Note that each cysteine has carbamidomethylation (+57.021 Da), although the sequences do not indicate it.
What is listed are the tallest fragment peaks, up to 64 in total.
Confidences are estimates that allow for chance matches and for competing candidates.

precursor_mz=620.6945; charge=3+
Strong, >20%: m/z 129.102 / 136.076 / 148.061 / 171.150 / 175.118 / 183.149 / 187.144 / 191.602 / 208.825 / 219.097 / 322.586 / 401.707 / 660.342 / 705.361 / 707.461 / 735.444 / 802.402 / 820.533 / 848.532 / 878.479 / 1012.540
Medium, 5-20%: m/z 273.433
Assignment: RPGIPTIIPIPGATTAER
How sure: 0.90
Runners-up: none close
Modifications: none
Chemical formula: C83H142N24O24
Monoisotopic mass: 1859.0629 Da
Mass error: -0.7 ppm
Intensity explained: 44%
Backbone bonds with an ion: 5 of 17
Protein match: NADP-dependent oxidoreductase domain-containing protein (ASPBRDRAFT_55796, A0A1L9UHT0)
Location: 274-291
Species: Aspergillus brasiliensis
Neutral mass: 1859.062 Da
Order taken from the database: R1-I7, P9-I10, G12-E17
Fragment ions:
175.12 → y1+ +R
705.36 → y7+
802.40 → y8+ +P
401.71 → y8++
1012.54 → y10+ +PI
735.44 → b7+
848.53 → b8+ +I
820.53 → a8+

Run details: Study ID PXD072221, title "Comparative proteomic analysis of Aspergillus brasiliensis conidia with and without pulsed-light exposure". Source organism: Aspergillus brasiliensis CBS 101740. Sample conditions: strain: CBS 101740; material: conidia; treatment: pulsed light; dose: 1.24 J/cm2. Peptides were generated by digestion with trypsin. For these measurements the instrument was Q Exactive HF.